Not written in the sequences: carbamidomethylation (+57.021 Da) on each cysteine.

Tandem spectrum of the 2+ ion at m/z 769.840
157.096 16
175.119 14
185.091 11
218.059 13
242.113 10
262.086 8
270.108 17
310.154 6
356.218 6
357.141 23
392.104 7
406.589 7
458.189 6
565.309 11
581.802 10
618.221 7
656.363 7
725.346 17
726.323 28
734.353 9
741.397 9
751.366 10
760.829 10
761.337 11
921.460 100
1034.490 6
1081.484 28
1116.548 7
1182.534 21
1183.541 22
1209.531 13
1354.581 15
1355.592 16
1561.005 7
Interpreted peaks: 157.096 -> a(2) | 175.119 -> y(1) | 185.091 -> b(2) | 218.059 -> int CG | 242.113 -> b(3) | 262.086 -> int TC | 270.108 -> int PGD | 357.141 -> b(4) | 458.189 -> b(5) | 565.309 -> y(5) | 618.221 -> b(6) | 725.346 -> y(6) | 726.323 -> y(13)(2+) | 760.829 -> prec-H2O(2+) | 761.337 -> prec-NH3(2+) | 921.460 -> y(8) | 1081.484 -> y(9) | 1182.534 -> y(10) | 1183.541 -> y(10) M+1 | 1354.581 -> y(12) | 1355.592 -> y(12) M+1
Proposed peptide: SPGDTCPVCGGIYR (99%)
Elemental formula: C63H99N19O22S2 | Calculated monoisotopic mass: 1537.6653 Da | Intensity explained: 80% | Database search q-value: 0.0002 | From protein: Probable DNA double-strand break repair Rad50 ATPase (rad50, O67124) | Organism: Aquifex aeolicus | Observed mass: 1537.665 Da | Order not shown by the fragments: P7-V8, G10-Y13

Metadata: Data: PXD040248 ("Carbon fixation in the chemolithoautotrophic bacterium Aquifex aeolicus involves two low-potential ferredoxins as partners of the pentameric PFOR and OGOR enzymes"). The biological material was derived from Aquifex aeolicus. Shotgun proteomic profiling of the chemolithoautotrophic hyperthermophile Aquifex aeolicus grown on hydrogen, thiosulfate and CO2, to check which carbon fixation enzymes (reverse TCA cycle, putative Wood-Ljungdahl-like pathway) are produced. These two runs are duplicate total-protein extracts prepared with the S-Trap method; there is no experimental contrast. Cells lysed, total soluble and membrane proteins solubilised in 5% SDS, trypsin digested on S-Trap micro columns; nano-LC C18 (EASY-spray) on Q Exactive Plus, top-10 data-dependent acquisition, Proteome Discoverer/Sequest search. Sample conditions: strain: VF5; material: cells; medium: SME mineral medium with thiosulfate under H2/CO2; time: late exponential phase; extract: total protein extract (5% SDS), S-Trap digestion. enzyme=trypsin. The spectra were recorded with HCD fragmentation.